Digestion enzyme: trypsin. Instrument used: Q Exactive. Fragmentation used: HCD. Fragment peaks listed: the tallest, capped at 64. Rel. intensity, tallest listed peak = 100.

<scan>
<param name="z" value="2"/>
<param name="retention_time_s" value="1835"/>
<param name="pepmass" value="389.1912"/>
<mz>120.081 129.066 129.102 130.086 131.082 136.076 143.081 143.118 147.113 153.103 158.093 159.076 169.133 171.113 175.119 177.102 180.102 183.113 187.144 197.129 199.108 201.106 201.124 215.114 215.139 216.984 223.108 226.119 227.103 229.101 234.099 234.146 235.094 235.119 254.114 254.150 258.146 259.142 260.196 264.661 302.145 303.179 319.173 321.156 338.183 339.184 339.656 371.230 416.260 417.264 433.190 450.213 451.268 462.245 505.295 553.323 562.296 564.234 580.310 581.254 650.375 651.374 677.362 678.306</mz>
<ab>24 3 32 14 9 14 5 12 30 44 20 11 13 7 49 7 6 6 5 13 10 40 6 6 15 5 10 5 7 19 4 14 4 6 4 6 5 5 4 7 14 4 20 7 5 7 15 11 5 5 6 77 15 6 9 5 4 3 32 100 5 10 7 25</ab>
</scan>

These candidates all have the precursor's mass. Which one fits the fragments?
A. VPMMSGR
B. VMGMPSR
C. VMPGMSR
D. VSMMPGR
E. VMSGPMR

VPMMSGR, candidate A. Matched ions (b and y): 7 for A, 3 for B, 4 for C, 3 for D and 3 for E.

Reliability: 99%
Annotation: y1-17 = 158.093 | a2 = 169.133 | y1 = 175.119 | b2 = 197.129 | int PM-28 = 201.106 | y2-17 = 215.114 | int PM = 229.101 | y3-17 = 302.145 | y3 = 319.173 | y6^2 = 339.656 | y4-17 = 433.190 | y4 = 450.213 | y5 = 581.254 | y6 = 678.306